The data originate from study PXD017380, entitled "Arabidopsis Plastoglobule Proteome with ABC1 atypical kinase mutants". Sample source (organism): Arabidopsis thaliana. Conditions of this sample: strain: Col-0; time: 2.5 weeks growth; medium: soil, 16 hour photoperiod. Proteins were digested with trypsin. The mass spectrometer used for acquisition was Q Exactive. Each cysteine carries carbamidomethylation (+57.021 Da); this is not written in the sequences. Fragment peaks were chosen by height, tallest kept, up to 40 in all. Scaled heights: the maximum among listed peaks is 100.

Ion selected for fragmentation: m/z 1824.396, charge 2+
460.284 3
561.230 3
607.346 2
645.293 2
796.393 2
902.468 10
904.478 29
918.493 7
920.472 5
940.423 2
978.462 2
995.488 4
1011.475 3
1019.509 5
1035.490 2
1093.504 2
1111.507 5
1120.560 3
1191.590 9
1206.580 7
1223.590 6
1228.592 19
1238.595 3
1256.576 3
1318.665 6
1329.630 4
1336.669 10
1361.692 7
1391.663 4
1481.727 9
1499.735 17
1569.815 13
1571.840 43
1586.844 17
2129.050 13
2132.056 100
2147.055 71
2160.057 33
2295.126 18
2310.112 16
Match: VAGDGPLGESEDLLYPGGSFDPLGLATDPEAFAELK [probable]
PTMs: none
Formula: C164H247N37O57
Share of listed intensity explained: 45%
Cleavages seen: 12 of 35
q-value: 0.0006
Taxon: Arabidopsis thaliana
Stretches of unproven order: V1-E9, S10-E11, D12-L14, P16-D21, P22-L23, G24-L25, P29-A31, A33-K36
Peaks accounted for:
460.284,y4
607.346,y5
904.478,y8
1019.509,y9
1120.560,y10
1191.590,y11
1361.692,y13
1571.840,y15
2132.056,y21
2295.126,y22
1318.665,y25++
796.393,b9
561.230,int. PGGSFD
645.293,int. PEAFAE